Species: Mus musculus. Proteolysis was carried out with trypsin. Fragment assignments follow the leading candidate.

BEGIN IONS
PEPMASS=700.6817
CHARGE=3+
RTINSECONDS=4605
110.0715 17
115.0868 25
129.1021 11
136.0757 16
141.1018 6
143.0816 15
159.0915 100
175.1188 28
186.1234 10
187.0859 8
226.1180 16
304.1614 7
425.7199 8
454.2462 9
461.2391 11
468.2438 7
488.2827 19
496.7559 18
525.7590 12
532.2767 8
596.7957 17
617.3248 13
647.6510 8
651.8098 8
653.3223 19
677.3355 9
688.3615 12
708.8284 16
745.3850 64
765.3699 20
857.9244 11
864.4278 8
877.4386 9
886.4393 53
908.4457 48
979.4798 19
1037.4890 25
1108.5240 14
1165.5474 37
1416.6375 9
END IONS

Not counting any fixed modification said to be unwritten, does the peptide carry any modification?
Yes, it bears carbamidomethylation on K5.

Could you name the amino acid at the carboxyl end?
Arginine (R)

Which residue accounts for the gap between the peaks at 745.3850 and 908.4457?
For a gap of 163.0607, the match is tyrosine (Y), with residue mass 163.0633.

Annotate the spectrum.
159.0915 -> imm. W, 745.3850 -> y7, 886.4393 -> y17^2, 908.4457 -> y8, 1165.5474 -> y11, 175.1188 -> y1, 1037.4890 -> y9, 115.0868 -> a2, 765.3699 -> y15^2, 653.3223 -> y18^3, 488.2827 -> y4, 979.4798 -> y18^2, 496.7559 -> b10^2, 596.7957 -> b12^2, 110.0715 -> imm. H, 136.0757 -> imm. Y, 708.8284 -> y14^2, 143.0816 -> b2, 1108.5240 -> y10, 617.3248 -> y5, 688.3615 -> y6, 857.9244 -> y16^2, 1416.6375 -> y14, 877.4386 -> y17-H2O^2, 532.2767 -> b11^2, 651.8098 -> y12^2, 468.2438 -> b9^2, 304.1614 -> y2

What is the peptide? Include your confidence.
AAWGK(+57.02)IGGHGAEYGAEALER (prob. 0.90)